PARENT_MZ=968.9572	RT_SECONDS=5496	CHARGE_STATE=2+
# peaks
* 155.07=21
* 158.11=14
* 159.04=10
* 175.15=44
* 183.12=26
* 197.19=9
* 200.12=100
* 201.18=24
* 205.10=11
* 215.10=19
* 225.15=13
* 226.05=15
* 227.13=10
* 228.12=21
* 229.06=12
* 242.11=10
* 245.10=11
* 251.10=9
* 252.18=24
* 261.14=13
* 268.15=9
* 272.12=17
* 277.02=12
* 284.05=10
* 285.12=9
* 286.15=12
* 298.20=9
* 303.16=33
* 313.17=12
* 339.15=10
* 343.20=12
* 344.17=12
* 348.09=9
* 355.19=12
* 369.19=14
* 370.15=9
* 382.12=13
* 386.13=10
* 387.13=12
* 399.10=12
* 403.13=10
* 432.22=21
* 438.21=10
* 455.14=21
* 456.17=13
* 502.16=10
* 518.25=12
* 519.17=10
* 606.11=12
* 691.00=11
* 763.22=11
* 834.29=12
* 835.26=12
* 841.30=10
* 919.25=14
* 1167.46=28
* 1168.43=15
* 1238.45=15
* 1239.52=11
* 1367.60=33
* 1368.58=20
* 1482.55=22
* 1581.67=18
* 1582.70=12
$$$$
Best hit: NIKVDEAGFEAAMEEQR
Assignment confidence: very strong
Next best: -
Mods: none
Chemical formula: C81H129N23O30S
Theoretical neutral mass: 1935.8996 Da
Cleavages seen: 11 of 16
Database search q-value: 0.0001
Taxon: Escherichia coli
Measured neutral mass: 1935.900 Da
Residues whose order the peaks leave open: N1-I2, G8-E10, A12-E14
Fragment matches: [(175.15, "y1+"), (303.16, "y2+"), (432.22, "y3+"), (763.22, "y6+"), (834.29, "y7+"), (1167.46, "y10+"), (1238.45, "y11+"), (1367.60, "y12+"), (1482.55, "y13+"), (1581.67, "y14+"), (228.12, "b2+"), (455.14, "b4+"), (158.11, "y1-NH3+"), (286.15, "y2-NH3+"), (339.15, "b3-NH3+"), (438.21, "b4-NH3+"), (200.12, "a2+"), (1168.43, "y10+ isotope"), (1239.52, "y11+ isotope"), (1368.58, "y12+ isotope"), (1582.70, "y14+ isotope")]

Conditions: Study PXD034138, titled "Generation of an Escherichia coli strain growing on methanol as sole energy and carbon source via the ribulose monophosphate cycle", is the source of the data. Sample origin: Escherichia coli. The sample: material: cells. Peptides were produced with trypsin as the protease. Note that the instrument was Orbitrap Fusion Lumos. MS2 resolution: low (0.5 m/z tolerance).